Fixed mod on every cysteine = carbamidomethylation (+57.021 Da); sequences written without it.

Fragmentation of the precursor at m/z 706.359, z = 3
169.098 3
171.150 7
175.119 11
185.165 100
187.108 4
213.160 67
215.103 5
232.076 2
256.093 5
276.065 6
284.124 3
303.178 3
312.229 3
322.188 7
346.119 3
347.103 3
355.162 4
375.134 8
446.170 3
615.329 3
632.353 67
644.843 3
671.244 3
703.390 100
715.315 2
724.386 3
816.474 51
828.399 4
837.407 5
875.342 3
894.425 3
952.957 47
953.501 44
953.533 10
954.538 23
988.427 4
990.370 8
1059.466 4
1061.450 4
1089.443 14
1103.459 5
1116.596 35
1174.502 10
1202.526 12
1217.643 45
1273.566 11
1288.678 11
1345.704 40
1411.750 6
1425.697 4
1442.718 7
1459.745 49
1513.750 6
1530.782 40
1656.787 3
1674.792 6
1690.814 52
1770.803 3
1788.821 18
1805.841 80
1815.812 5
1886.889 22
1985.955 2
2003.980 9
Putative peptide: IVVDCANGATYHIAPNVFR (prob. 99%)
Chemical formula: C94H145N27O27S | Explained intensity: 82% | Bond coverage: 16 of 18 | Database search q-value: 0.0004 | Observed mass: 2116.055 Da
Ions assigned: 169.098 -> int. AP; 175.119 -> y1; 185.165 -> a2; 187.108 -> int. VD-CO; 213.160 -> b2; 215.103 -> int. VD; 232.076 -> int. CA; 276.065 -> int. DC; 312.229 -> b3; 322.188 -> y2; 346.119 -> int. CAN; 347.103 -> int. DCA; 375.134 -> int. VDC; 446.170 -> int. VDCA; 615.329 -> y5-NH3; 632.353 -> y5; 644.843 -> y11++; 703.390 -> y6; 816.474 -> y7; 894.425 -> y16-H2O++; 952.957 -> y17++; 953.533 -> y8; 1116.596 -> y9; 1217.643 -> y10; 1288.678 -> y11; 1345.704 -> y12; 1442.718 -> y13-NH3; 1459.745 -> y13; 1513.750 -> y14-NH3; 1530.782 -> y14; 1690.814 -> y15; 1788.821 -> y16-NH3; 1805.841 -> y16; 1886.889 -> y17-H2O; 1985.955 -> y18-H2O; 2003.980 -> y18

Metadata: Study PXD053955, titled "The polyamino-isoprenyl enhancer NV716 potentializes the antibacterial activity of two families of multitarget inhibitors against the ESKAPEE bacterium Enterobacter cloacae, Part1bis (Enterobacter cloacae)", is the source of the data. The sample comes from Enterobacter cloacae. Recorded for this sample: strain: ATCC 23355; material: cell lysate; extract: streptavidin enrichment of click-labelled proteins. Proteins were proteolysed with trypsin. The instrument was Q Exactive Plus. Where isotope peaks gave a fragment's charge, it was converted to its singly charged m/z.